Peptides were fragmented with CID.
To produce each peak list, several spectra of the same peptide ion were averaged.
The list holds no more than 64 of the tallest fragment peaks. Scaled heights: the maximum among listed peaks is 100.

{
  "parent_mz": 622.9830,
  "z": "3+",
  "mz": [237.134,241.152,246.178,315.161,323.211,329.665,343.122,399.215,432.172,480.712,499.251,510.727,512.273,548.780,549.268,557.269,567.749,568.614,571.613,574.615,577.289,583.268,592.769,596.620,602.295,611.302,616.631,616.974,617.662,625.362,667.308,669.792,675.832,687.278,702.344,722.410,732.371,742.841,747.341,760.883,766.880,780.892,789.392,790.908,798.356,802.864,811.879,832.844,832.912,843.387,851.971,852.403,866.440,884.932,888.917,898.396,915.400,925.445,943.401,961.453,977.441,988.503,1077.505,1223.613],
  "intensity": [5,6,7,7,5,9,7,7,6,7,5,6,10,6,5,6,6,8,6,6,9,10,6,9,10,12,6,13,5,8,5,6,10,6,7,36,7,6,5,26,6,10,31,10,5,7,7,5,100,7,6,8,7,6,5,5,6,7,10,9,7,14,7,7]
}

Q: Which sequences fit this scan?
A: TTSGGLQSFEHPLHEVK
Confidence: confident, 99%

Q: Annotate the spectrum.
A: 246.178 y2, 315.161 internal SGGL, 499.251 b6-H2O, 512.273 y4, 616.974 precursor-H2O+++, 625.362 y5, 675.832 y11++, 722.410 y6, 732.371 y12++, 760.883 y13++, 780.892 y14-NH3++, 789.392 y14++, 802.864 b15-NH3++, 832.912 y15++, 852.403 b16-NH3++, 988.503 y8

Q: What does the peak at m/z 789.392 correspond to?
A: The peak at m/z 789.392 comes from y14++, that is, the last 14 residues (GGLQSFEHPLHEVK), charge 2+.

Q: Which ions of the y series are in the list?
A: y2, y4, y5, y6, y8, y11, y12, y13, y14 and y15.

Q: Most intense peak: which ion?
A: That peak, m/z 832.912, is y15++: the last 15 residues (SGGLQSFEHPLHEVK), charge 2+.